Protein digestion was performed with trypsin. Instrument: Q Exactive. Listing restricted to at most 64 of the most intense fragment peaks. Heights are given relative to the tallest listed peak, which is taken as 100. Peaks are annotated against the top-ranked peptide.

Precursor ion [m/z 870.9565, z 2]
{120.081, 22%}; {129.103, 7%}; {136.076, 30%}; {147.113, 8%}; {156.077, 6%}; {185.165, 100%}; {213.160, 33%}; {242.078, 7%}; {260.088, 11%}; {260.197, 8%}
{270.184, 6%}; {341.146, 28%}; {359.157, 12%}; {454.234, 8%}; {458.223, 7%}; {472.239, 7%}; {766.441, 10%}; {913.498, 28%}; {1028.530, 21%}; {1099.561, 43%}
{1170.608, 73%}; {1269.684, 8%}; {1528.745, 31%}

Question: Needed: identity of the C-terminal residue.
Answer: The residue is lysine (K).

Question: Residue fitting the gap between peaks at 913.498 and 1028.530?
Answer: That is a gap of 115.032, so it matches aspartate (D) (residue mass 115.027).

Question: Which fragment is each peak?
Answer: 120.081: immonium F | 129.103: y1-H2O | 136.076: immonium Y | 147.113: y1 | 185.165: a2 | 213.160: b2 | 242.078: internal DGS-H2O | 260.088: internal DGS | 260.197: y2 | 359.157: internal DGSV | 454.234: b5-H2O | 472.239: b5 | 766.441: y6 | 913.498: y7 | 1028.530: y8 | 1099.561: y9 | 1170.608: y10 | 1269.684: y11 | 1528.745: y14

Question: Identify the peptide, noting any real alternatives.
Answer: VIDGSVAADFTYEIIK
Match confidence: 99%

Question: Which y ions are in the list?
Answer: y1, y2, y6, y7, y8, y9, y10, y11 and y14.